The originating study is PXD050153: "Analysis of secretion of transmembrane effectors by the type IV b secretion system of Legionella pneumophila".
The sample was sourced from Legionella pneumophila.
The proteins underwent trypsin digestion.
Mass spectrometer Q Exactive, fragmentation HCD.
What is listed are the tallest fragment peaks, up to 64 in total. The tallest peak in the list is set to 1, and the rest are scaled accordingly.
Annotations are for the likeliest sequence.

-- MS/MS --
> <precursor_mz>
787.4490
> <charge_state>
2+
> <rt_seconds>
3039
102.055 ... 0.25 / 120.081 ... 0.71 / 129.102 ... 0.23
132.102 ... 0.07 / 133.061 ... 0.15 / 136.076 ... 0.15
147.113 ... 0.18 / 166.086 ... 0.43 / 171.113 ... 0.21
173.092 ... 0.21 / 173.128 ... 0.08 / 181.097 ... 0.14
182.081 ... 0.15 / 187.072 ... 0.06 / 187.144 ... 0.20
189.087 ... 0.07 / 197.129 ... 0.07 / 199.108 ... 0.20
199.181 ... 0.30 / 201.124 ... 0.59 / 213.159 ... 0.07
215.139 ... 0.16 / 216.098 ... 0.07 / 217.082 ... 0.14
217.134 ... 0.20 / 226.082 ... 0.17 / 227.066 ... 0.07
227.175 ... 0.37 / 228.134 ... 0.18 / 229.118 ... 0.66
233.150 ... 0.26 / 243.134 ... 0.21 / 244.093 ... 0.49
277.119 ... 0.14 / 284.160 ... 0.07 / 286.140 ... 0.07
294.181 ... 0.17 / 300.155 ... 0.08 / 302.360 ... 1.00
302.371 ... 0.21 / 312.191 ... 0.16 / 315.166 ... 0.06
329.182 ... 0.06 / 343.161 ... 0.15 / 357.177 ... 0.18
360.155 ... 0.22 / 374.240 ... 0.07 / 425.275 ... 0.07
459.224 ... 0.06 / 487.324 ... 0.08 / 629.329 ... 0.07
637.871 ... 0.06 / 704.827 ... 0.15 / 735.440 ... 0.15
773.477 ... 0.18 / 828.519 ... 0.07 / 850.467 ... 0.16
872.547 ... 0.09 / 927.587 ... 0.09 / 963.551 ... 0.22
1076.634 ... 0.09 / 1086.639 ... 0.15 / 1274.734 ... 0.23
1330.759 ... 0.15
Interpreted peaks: 147.113 = y1 +K | 735.440 = y6 | 850.467 = y7 +D | 963.551 = y8 +L | 1076.634 = y9 +I | 1274.734 = y11 +PT | 637.871 = y11^2 | 229.118 = b2 +DL | 300.155 = b3 +A | 129.102 = y1-18 | 201.124 = a2 | 294.181 = PTI-18 internal | 312.191 = PTI internal | 329.182 = NIT internal | 425.275 = PTIL internal | 120.081 = immonium F
Leading candidate: DLAPTILDFLNITK, probability 99%
Chemical formula: C73H120N16O22
Bonds covered: 7 of 13
Neutral mass: 1572.883 Da
Specificity: one end was not made by the enzyme
Stretches of unproven order: D1-L2, P4-T5, F9-T13